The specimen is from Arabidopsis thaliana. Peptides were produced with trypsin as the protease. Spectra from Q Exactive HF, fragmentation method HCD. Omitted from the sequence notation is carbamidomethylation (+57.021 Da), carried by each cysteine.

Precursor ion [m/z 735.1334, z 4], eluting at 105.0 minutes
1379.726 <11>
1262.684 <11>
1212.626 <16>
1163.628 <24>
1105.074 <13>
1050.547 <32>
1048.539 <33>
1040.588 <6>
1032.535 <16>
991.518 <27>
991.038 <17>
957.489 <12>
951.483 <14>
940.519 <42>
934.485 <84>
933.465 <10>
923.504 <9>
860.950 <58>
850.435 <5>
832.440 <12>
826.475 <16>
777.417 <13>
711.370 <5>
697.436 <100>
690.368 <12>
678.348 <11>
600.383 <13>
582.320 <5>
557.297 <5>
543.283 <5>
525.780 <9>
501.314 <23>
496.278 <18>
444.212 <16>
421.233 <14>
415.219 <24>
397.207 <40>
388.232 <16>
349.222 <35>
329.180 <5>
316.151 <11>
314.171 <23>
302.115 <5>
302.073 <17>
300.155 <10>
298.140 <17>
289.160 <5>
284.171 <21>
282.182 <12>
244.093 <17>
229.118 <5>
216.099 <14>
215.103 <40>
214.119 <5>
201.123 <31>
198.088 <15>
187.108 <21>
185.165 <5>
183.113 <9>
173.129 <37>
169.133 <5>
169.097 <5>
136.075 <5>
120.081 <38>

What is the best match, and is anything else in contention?
VDVTVGSALDIFGGNLPYKDVVAWHHK
P(correct): 0.99

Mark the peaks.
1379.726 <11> y11
1262.684 <11> none
1212.626 <16> y22²⁺
1163.628 <24> none
1105.074 <13> y19²⁺
1050.547 <32> none
1048.539 <33> y18²⁺
1040.588 <6> none
1032.535 <16> none
991.518 <27> y8
991.038 <17> none
957.489 <12> b10
951.483 <14> none
940.519 <42> none
934.485 <84> y16²⁺
933.465 <10> none
923.504 <9> none
860.950 <58> y15²⁺
850.435 <5> none
832.440 <12> y14²⁺
826.475 <16> none
777.417 <13> y6
711.370 <5> b8-H2O
697.436 <100> none
690.368 <12> y11²⁺
678.348 <11> y5
600.383 <13> none
582.320 <5> none
557.297 <5> none
543.283 <5> none
525.780 <9> none
501.314 <23> none
496.278 <18> b5-H2O
444.212 <16> none
421.233 <14> y3
415.219 <24> b4
397.207 <40> b4-H2O
388.232 <16> none
349.222 <35> none
329.180 <5> internal-GSAL
316.151 <11> internal-DVT
314.171 <23> b3
302.115 <5> none
302.073 <17> none
300.155 <10> internal-ALD
298.140 <17> internal-DVT-H2O
289.160 <5> none
284.171 <21> y2
282.182 <12> none
244.093 <17> none
229.118 <5> internal-LD
216.099 <14> internal-GSA
215.103 <40> b2
214.119 <5> none
201.123 <31> internal-VT
198.088 <15> internal-GSA-H2O
187.108 <21> a2
185.165 <5> none
183.113 <9> internal-VT-H2O
173.129 <37> internal-VT-CO
169.133 <5> none
169.097 <5> none
136.075 <5> imm(Y)
120.081 <38> imm(F)
Looks chimeric with: ELLDHLETVLVNEPVIVNR/3 at m/z 734.74, with y2 = 289.160, y3 = 388.232, y4 = 501.314, y5 = 600.383, y6 = 697.436, y7 = 826.475, b7 = 850.435, y8 = 940.519, b8 = 951.483, b9 = 1050.547, b10 = 1163.628